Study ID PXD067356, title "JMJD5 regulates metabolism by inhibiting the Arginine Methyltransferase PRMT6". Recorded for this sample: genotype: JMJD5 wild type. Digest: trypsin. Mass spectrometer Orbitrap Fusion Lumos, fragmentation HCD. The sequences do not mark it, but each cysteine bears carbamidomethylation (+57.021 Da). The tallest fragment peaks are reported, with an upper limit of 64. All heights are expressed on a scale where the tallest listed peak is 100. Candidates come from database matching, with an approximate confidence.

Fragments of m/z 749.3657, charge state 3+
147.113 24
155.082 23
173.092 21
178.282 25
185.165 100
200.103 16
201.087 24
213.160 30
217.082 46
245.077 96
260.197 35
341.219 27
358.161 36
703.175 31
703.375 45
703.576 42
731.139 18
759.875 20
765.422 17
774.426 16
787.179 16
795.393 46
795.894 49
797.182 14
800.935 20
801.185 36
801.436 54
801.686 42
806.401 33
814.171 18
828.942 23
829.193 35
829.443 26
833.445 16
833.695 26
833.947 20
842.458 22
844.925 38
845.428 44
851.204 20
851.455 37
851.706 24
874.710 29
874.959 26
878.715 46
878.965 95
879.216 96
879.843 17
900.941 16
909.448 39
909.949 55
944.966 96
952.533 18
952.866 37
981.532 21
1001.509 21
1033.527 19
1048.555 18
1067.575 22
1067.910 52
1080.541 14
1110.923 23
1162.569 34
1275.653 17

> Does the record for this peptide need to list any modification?
No modifications to list.

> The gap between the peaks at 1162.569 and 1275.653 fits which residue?
With a residue mass of 113.084, leucine or isoleucine (L/I) matches the gap of 113.084.

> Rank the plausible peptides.
DEIAEVANEIENLGSTEERK
Posterior probability: 0.99

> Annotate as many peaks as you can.
y1+ 147.11 | y7+ 806.40 | y9+ 1033.53 | y10+ 1162.57 | y11+ 1275.65 | y13++ 759.88 | y14++ 795.39 | y15++ 844.93 | y16++ 909.45 | y17++ 944.97 | y18++ 1001.51 | b2+ 245.08 | b3+ 358.16 | y16-NH3++ 900.94 | a2+ 217.08 | y14++ 13C 795.89 | y15++ 13C 845.43 | y16++ 13C 909.95

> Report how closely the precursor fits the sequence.
theoretical_mz=749.3643; error=+1.9 ppm.